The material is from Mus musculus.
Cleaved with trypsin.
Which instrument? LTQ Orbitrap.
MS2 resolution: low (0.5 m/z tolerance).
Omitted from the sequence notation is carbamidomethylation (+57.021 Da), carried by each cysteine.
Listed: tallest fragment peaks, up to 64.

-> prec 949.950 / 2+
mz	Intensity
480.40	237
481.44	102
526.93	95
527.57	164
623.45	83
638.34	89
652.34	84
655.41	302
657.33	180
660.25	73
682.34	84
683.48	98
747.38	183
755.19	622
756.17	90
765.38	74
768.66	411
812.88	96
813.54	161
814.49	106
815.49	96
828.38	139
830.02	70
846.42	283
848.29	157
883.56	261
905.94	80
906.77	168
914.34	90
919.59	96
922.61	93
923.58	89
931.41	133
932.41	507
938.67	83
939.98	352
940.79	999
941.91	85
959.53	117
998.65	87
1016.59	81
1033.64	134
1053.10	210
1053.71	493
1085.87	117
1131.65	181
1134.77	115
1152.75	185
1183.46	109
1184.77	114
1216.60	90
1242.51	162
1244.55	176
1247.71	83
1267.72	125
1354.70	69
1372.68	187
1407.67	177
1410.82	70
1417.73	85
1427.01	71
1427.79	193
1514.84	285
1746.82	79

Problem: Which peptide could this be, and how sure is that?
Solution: SPAESCDVLGDIQTCIK(+6.02) - secure, 99%

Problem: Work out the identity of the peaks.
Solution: 655.41 = y5 | 768.66 = y6 | 883.56 = y7 | 1053.71 = y9 | 1152.75 = y10 | 1267.72 = y11 | 1427.79 = y12 | 1514.84 = y13 | 906.77 = y16++ | 747.38 = b7 | 846.42 = b8 | 959.53 = b9 | 1016.59 = b10 | 1131.65 = b11 | 1244.55 = b12 | 1372.68 = b13 | 1746.82 = b16 | 638.34 = y5-NH3 | 922.61 = y8-H2O | 1134.77 = y10-H2O | 1410.82 = y12-NH3 | 828.38 = b8-H2O | 1354.70 = b13-H2O | 527.57 = y9++ or y4

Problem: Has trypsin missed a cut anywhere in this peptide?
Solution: The peptide contains none.

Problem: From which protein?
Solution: Myb-binding protein 1A (Mybbp1a, Q7TPV4), residues 607 to 623.

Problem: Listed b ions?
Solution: b7, b8, b9, b10, b11, b12, b13 and b16.

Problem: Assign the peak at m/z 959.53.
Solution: The peak at m/z 959.53 belongs to b9, i.e. the first 9 residues (SPAESCDVL), charge 1+.